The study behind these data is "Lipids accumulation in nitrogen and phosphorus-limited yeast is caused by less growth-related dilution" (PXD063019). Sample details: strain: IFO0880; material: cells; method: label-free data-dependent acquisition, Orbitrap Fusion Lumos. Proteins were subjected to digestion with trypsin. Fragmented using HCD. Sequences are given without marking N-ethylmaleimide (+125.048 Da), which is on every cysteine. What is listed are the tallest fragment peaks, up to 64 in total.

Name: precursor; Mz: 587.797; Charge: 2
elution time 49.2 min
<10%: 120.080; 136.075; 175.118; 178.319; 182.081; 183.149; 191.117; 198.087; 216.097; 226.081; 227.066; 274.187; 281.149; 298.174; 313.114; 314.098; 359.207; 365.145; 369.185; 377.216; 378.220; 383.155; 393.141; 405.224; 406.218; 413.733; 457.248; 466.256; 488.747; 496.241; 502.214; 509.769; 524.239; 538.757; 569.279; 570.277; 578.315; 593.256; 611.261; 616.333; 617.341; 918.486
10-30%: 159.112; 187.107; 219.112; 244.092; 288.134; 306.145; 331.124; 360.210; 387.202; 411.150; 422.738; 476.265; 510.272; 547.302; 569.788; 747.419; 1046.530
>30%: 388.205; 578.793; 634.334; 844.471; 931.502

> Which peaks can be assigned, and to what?
ion	m/z
y1 +R	175.12
y2 +V	274.19
y3 +M	405.22
y4 +A	476.27
y5 +A	547.30
y6 +S	634.33
y7 +L	747.42
y8 +P	844.47
y8++	422.74
y9 +S	931.50
y9++	466.26
y10 +D	1046.53
b2 +QD	244.09
b3 +S	331.12
y3-NH3	388.21
y8-H2O++	413.73
y9-H2O++	457.25
b2-H2O	226.08
b2-NH3	227.07
b3-H2O	313.11
b3-NH3	314.10
b4-NH3	411.15
b5-NH3	524.24
b6-NH3	611.26
a2	216.10
prec-H2O++	578.79
internal SPL	298.17

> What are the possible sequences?
QDSPLSAAMVR (prob. 99%)